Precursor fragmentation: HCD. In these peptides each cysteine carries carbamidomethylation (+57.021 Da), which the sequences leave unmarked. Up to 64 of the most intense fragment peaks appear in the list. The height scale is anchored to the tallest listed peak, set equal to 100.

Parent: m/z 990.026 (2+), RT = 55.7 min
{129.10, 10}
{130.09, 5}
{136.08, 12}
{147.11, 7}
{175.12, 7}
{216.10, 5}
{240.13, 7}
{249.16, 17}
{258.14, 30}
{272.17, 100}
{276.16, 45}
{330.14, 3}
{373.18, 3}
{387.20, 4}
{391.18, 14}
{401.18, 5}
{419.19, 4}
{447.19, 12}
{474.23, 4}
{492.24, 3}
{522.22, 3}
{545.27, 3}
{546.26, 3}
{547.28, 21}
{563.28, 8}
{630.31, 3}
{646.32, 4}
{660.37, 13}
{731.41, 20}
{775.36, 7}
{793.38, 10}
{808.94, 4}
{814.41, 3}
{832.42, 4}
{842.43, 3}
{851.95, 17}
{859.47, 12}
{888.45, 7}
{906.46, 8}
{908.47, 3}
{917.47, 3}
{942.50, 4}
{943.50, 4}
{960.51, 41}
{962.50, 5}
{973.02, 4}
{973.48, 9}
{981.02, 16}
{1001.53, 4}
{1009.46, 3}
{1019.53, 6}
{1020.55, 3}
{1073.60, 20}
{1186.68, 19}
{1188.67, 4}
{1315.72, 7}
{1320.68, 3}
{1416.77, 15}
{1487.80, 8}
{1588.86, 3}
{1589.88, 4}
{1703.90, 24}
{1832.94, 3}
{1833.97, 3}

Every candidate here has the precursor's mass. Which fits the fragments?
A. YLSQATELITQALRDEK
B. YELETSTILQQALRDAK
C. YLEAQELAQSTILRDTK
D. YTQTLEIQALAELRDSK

A: YLSQATELITQALRDEK.

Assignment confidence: confident, 99%
Assignments: 129.10 = y1-H2O, 130.09 = y1-NH3, 136.08 = Y immonium, 147.11 = y1, 216.10 = SQ internal, 249.16 = a2, 258.14 = y2-H2O, 276.16 = y2, 373.18 = y3-H2O, 391.18 = y3, 401.18 = RDE internal, 474.23 = b4-H2O, 492.24 = b4, 545.27 = b5-H2O, 546.26 = b5-NH3, 547.28 = y4, 563.28 = b5, 646.32 = b6-H2O, 660.37 = y5, 731.41 = y6, 775.36 = b7-H2O, 793.38 = b7, 842.43 = y7-NH3, 851.95 = y15(2+), 859.47 = y7, 888.45 = b8-H2O, 906.46 = b8, 942.50 = y8-H2O, 943.50 = y8-H2O isotope, 960.51 = y8, 981.02 = p-H2O(2+), 1001.53 = b9-H2O, 1019.53 = b9, 1073.60 = y9, 1186.68 = y10, 1315.72 = y11, 1416.77 = y12, 1487.80 = y13, 1588.86 = b14, 1589.88 = b14 isotope, 1703.90 = b15, 1832.94 = b16